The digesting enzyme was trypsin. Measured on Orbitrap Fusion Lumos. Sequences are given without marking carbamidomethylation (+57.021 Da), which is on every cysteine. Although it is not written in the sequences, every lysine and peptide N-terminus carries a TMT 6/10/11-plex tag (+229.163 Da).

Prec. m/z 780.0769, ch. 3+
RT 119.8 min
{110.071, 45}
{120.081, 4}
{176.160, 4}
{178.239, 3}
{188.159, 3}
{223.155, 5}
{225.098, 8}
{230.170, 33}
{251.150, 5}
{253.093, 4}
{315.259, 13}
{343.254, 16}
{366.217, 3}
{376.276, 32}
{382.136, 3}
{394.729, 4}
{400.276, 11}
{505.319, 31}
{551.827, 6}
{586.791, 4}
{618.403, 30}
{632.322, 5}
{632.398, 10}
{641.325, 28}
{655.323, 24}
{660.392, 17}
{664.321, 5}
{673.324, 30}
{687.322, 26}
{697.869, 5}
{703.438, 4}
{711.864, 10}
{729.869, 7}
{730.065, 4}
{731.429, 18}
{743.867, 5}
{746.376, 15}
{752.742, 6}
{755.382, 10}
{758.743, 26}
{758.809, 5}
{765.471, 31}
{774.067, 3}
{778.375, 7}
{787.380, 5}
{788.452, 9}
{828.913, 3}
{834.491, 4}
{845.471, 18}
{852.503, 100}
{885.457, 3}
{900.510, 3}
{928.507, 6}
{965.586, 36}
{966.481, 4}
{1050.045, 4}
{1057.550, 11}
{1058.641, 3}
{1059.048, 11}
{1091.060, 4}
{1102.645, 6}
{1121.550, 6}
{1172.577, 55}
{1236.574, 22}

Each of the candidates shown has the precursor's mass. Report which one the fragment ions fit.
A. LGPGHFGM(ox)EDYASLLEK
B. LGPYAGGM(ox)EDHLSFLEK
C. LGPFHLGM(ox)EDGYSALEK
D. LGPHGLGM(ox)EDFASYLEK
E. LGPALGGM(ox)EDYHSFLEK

The answer is B. Matched b and y fragment ions: 5 for A, 19 for B, 5 for C, 5 for D and 9 for E.

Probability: 0.99
Interpreted peaks:
110.071,imm. H
120.081,imm. F
223.155,internal HL-CO
225.098,internal DH-CO
230.170,whole tag
251.150,internal HL
253.093,internal DH
315.259,a1
343.254,b1
376.276,y1
382.136,internal EDH
400.276,b2
505.319,y2
551.827,y7²⁺
618.403,y3
632.398,a4
660.392,b4
687.322,b11²⁺
703.438,a5
731.429,b5
743.867,b12²⁺
758.743,prec-CH4SO³⁺
765.471,y4
774.067,prec-H2O³⁺
778.375,b13-H2O²⁺
787.380,b13²⁺
788.452,b6
834.491,y5-H2O
845.471,b7
852.503,y5
928.507,b8-CH4SO
965.586,y6
1057.550,b9-CH4SO
1102.645,y7
1121.550,b9
1172.577,b10-CH4SO
1236.574,b10